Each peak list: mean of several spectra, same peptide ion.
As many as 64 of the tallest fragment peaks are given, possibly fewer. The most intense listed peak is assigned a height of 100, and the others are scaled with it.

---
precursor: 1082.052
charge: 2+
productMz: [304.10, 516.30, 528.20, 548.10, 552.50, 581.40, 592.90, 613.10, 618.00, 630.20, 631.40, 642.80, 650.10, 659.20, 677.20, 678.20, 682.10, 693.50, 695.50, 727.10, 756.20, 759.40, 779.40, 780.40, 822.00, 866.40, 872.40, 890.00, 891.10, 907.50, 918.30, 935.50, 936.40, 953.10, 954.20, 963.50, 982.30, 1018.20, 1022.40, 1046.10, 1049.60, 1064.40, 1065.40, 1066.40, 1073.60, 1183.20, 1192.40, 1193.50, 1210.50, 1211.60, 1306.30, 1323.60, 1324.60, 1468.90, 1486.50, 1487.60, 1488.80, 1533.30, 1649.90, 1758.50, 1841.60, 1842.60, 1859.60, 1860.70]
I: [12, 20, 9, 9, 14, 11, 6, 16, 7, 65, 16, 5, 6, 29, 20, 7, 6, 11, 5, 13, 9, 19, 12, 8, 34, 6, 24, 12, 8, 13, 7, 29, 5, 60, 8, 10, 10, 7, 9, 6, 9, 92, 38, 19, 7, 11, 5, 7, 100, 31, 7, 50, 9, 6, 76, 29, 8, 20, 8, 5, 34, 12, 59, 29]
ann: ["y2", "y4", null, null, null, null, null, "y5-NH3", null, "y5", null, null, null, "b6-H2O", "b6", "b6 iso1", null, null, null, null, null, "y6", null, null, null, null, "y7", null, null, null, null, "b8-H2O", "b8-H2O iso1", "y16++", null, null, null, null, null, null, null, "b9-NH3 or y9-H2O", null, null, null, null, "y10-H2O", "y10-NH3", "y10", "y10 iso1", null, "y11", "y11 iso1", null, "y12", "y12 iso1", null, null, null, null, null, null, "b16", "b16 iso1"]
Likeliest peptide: EEFSAIYIKPLLENPDER [0.90]
PTMs: none
Formula: C98H151N23O32
Calculated mass: 2162.0895 Da
Explained intensity: 63%
Bond coverage: 9 of 17
From protein: DNA-directed RNA polymerase I subunit rpa49 (rpa49, O14086)
Protein positions: 228-245
Organism: Schizosaccharomyces pombe
Stretches of unproven order: F3-I6, K9-L11, P15-D16, E17-R18

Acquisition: Source organism: Schizosaccharomyces pombe. Fragmentation = CID. MS2 resolution: low (0.5 m/z tolerance).